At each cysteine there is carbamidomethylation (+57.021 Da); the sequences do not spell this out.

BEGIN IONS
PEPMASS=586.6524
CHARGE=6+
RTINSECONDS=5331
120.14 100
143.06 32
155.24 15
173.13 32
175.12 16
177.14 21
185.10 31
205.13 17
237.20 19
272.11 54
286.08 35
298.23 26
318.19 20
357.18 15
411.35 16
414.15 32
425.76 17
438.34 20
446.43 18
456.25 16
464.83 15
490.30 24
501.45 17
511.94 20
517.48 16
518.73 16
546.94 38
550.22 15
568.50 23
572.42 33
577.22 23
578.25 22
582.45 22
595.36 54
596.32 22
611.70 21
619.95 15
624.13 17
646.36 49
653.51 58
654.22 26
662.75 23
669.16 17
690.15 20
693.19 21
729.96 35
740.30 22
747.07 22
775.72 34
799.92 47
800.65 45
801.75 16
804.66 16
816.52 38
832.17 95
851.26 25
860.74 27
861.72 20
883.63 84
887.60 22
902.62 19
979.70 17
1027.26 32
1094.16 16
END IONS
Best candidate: FGLVDVVHPGPPLLDTHLQAWELLRDPSHVR with an M+1 precursor
Reliability: fairly high
PTMs: none
Matched intensity: 37%
Bonds covered: 11 of 30
Explained peaks:
immonium F	120.14
y1	175.12
a2	177.14
b2	205.13
y5++	298.23
b3	318.19
y3	411.35
y8++	490.30
y9++	546.94
y5-H2O	577.22
y5	595.36
y5 13C	596.32
y15+++	619.95
y16+++	653.51
y21+++	832.17
y14++	860.74
b24+++ or y23+++	883.63
y16++ or y8	979.70

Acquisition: The material is from Methylorubrum extorquens PA1. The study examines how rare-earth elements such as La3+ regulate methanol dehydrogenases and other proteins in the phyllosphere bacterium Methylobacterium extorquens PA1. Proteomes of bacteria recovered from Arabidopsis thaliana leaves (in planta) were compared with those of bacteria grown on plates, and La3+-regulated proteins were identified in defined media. Recorded for this sample: strain: PA1; material: bacterial cells; setting: in planta (Arabidopsis thaliana phyllosphere). Proteolytic enzyme: trypsin. Instrument: Orbitrap Fusion; fragmentation: HCD. Expect fragment mass errors of up to 0.5 m/z.